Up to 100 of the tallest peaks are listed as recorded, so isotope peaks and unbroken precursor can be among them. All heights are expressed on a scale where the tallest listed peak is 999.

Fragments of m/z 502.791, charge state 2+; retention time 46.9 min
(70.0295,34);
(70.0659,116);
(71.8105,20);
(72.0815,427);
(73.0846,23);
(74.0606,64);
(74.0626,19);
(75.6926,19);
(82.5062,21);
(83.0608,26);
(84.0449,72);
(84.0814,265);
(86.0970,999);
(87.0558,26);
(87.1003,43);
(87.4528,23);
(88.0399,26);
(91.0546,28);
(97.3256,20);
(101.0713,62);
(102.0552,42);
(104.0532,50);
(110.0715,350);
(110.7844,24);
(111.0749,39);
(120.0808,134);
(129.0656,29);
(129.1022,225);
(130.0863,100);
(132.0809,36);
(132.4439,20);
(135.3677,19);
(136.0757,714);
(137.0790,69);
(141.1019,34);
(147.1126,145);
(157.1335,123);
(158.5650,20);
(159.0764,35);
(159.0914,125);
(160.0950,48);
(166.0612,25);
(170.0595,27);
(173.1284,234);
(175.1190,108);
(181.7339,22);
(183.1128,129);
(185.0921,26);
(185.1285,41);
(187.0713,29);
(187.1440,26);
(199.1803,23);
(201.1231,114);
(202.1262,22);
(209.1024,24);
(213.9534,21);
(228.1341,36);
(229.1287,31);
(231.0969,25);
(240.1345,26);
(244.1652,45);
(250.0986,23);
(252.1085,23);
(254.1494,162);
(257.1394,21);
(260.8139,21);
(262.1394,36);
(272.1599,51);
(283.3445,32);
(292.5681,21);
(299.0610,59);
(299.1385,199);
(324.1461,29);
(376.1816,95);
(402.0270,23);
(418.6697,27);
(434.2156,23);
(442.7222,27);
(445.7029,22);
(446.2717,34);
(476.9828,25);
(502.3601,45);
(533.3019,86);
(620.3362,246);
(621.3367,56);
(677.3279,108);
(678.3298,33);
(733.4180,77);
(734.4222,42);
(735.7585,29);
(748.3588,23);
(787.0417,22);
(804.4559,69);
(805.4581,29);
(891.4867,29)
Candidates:
1) LSALSSSLAR - near certain, 99%
Mods: none
Elemental formula: C42H77N13O15
Calculated monoisotopic mass: 1003.5662 Da
Share of listed intensity explained: 34%
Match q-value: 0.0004
Precursor neutral mass: 1003.567 Da
Order taken from the database: S7-A9
Identified fragments: imm(L/I) = 86.0970, y6 = 620.3362, a2 = 173.1284, b3-18 = 254.1494, b2-18 = 183.1128, b2 = 201.1231, y1 = 175.1190, y5 = 533.3019, y7 = 733.4180, y8 = 804.4559, y6 M+1 = 621.3367, b3 = 272.1599, a3 = 244.1652, imm(L/I) M+1 = 87.1003, y7 M+1 = 734.4222, y4 = 446.2717, y2-17 = 229.1287, y9 = 891.4867, y8 M+1 = 805.4581, b2 M+1 = 202.1262

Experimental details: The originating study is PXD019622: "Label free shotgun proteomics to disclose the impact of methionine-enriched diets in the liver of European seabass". Taxonomy: Dicentrarchus labrax. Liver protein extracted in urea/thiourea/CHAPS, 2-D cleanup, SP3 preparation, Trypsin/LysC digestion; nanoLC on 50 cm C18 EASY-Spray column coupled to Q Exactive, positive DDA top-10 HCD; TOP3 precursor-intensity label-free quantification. Conditions of this sample: material: liver; time: 85 days of feeding. Digestion: trypsin. The measurements were made on Q Exactive.